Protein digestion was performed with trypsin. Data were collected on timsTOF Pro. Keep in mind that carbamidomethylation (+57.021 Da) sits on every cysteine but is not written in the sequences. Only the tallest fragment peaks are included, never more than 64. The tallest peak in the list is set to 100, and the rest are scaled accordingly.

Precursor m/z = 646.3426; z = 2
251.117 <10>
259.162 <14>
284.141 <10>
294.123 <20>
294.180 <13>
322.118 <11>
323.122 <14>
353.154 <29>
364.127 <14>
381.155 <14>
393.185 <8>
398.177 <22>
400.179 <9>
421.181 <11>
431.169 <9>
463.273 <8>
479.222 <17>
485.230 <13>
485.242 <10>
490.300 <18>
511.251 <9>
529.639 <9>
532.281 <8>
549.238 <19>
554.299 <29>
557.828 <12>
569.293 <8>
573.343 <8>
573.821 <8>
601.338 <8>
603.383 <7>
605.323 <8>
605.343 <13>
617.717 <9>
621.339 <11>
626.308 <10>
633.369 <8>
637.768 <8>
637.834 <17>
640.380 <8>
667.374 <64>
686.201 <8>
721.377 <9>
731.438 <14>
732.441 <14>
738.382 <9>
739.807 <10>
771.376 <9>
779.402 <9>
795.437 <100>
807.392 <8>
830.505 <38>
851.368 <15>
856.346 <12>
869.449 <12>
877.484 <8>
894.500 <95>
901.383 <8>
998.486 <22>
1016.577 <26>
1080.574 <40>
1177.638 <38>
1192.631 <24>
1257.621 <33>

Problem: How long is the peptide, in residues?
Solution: Residue count: 10.

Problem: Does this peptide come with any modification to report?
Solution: Yes, it carries oxidation on M7.

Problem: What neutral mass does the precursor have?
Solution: 1290.671 Da. Working: subtract the proton mass 1.00728 from the m/z, then multiply by 2.

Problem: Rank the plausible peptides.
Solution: NPWVQIM(ox)LFK (prob. 0.99)

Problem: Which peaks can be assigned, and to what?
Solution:
  294.180 y2 +FK
  554.299 y4 +M(ox)L
  667.374 y5 +I
  795.437 y6 +Q
  894.500 y7 +V
  1080.574 y8 +W
  1177.638 y9 +P
  398.177 b3 +NPW
  738.382 b6 +VQI
  998.486 b8 +M(ox)L
  490.300 y4-CH4SO
  603.383 y5-CH4SO
  731.438 y6-CH4SO
  830.505 y7-CH4SO
  877.484 y7-NH3
  1016.577 y8-CH4SO
  532.281 y8-NH3^2
  381.155 b3-NH3
  637.834 precursor-NH3^2
  771.376 int PWVQIM(ox)

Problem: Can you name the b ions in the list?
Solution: b3, b6 and b8.

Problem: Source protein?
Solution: Small ribosomal subunit protein mS25 (MRPS25, P82669), residues 59 to 68.

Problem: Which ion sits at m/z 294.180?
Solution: That peak, m/z 294.180, is y2: the last 2 residues (FK), charge 1+.